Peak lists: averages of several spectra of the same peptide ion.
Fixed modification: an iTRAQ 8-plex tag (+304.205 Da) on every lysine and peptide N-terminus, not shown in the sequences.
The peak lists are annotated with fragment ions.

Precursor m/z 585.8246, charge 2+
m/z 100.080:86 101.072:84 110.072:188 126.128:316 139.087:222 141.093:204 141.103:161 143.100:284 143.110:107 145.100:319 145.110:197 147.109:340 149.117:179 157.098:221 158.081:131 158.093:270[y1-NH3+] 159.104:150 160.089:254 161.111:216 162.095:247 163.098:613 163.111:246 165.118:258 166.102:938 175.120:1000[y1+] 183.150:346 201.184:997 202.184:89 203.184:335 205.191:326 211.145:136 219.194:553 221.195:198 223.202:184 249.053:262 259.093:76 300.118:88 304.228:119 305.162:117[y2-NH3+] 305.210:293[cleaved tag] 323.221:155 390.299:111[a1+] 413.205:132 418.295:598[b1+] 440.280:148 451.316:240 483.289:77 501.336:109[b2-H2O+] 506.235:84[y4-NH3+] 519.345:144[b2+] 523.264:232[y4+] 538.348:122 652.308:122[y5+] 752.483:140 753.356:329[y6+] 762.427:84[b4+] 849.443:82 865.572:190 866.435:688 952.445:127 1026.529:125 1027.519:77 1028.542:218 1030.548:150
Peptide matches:
#1 LTENSFR: 0.99
Modified residues: only the fixed ones
Chemical formula: C44[13C]7H83N14[15N]O16
Calculated monoisotopic mass: 1169.6347 Da
Cleavages seen: 5 of 6
Taxon: Escherichia coli
Order not shown by the fragments: S5-F6

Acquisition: The sample comes from Escherichia coli. Fragmentation used: HCD.